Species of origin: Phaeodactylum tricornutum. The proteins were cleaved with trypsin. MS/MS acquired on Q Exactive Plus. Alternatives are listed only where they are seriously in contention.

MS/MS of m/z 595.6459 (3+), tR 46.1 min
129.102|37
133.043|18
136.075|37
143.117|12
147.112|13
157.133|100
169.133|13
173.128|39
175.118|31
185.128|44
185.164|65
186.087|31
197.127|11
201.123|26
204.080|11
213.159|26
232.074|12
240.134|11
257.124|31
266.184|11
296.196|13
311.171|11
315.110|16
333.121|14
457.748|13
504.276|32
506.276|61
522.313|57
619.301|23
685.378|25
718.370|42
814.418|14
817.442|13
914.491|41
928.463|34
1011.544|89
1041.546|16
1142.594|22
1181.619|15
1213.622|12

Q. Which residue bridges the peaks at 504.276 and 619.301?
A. Gap of 115.025 observed, consistent with residue mass 115.027 for aspartate (D).

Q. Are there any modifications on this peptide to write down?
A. Yes, the peptide has oxidation on M8.

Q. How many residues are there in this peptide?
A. 17 residues in total.

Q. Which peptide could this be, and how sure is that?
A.
1. AIANAVSM[Oxidation]PPVVDESLR	0.99

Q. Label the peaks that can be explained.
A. y1 (175.118) | y4 (504.276) | y5 (619.301) | y6 (718.370) | y7 (817.442) | y8 (914.491) | y8++ (457.748) | y9 (1011.544) | y9++ (506.276) | b2 (185.128) | y11-CH4SO (1181.619) | a2 (157.133) | internal PV-CO (169.133) | internal SL-CO (173.128) | internal AN (186.087) | internal PV (197.127) | internal SL (201.123) | internal ANA (257.124) | internal PVV (296.196)

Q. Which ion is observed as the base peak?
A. Peak at m/z 157.133, assigned a2: the first 2 residues (AI), charge 1+, minus CO.

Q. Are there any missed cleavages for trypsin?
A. No missed sites.